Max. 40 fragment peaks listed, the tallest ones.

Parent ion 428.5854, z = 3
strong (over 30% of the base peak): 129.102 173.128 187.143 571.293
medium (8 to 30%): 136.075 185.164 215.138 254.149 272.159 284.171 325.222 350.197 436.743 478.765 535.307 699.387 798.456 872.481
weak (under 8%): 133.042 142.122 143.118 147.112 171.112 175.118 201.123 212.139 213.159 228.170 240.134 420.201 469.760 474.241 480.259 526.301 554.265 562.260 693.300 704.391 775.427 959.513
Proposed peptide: TILGTVKPNANR, 0.99
PTMs: none
Calculated mass: 1282.7357 Da
Share of listed intensity explained: 70%
Source protein: Galectin-3 (LGALS3, P17931)
Position in protein: 133-144
Protein's organism: Homo sapiens
Measured neutral mass: 1282.734 Da
Peak assignments: 175.118: y1 | 474.241: y4 | 571.293: y5 | 699.387: y6 | 350.197: y6^2 | 798.456: y7 | 478.765: y9^2 | 535.307: y10^2 | 215.138: b2 | 554.265: y5-NH3 | 469.760: y9-H2O^2 | 526.301: y10-H2O^2 | 187.143: a2 | 143.118: internal LG-CO | 171.112: internal LG | 173.128: internal TV-CO | 201.123: internal TV | 228.170: internal VK | 254.149: internal LGT-H2O | 272.159: internal LGT | 325.222: internal VKP

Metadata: Taxon: Homo sapiens. Sample conditions: clinical group: histologically normal; time: fetal; material: liver; extract: basic reversed-phase peptide fractionation; method: basic reversed-phase fractionation, LTQ Orbitrap Elite; fraction: 15. Which fragmentation method? HCD.